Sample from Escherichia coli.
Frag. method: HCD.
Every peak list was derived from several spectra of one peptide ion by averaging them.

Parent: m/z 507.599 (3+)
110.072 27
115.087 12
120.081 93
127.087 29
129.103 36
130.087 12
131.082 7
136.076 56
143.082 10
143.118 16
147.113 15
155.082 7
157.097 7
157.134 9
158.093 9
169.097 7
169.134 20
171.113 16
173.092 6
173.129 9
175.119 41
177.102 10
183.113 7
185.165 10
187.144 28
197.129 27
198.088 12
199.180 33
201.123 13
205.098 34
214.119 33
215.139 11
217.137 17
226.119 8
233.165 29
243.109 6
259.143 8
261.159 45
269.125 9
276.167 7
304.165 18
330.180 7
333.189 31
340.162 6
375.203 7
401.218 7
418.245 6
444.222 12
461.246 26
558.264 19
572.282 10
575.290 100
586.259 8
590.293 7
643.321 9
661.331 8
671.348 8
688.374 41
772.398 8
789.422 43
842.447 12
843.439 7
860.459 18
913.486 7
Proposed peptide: FGVAAGSAATLNQGTR
Assignment confidence: 99%
Elemental formula: C64H105N21O22
Calculated mass: 1519.7743 Da
Cleavages seen: 12 of 15
Protein match: ATP-dependent 6-phosphofructokinase isozyme 2 (pfkB, P06999)
Species: Escherichia coli
Assignments: internal AA-CO (115.087); imm. F (120.081); internal GV-CO (129.103); internal AA (143.082); internal VA-CO (143.118); internal AT-H2O (155.082); internal GV (157.097); y1-NH3+ (158.093); internal VA (171.113); internal AT (173.092); y1+ (175.119); a2+ (177.102); internal TL-CO (187.144); internal TL-H2O (197.129); b2+ (205.098); internal TL (215.139); internal NQ (243.109); y2-NH3+ (259.143); y2+ (276.167); b3+ (304.165); y3+ (333.189); b4+ (375.203); y4-NH3+ (444.222); y4+ (461.246); y5-NH3+ (558.264); b7-H2O+ (572.282); y5+ (575.290); b7+ (590.293); b8-H2O+ (643.321); b8+ (661.331); y6-NH3+ (671.348); y6+ (688.374); y7-NH3+ (772.398); y7+ (789.422); y8-H2O+ (842.447); y8-NH3+ (843.439); y8+ (860.459); y9-H2O+ (913.486)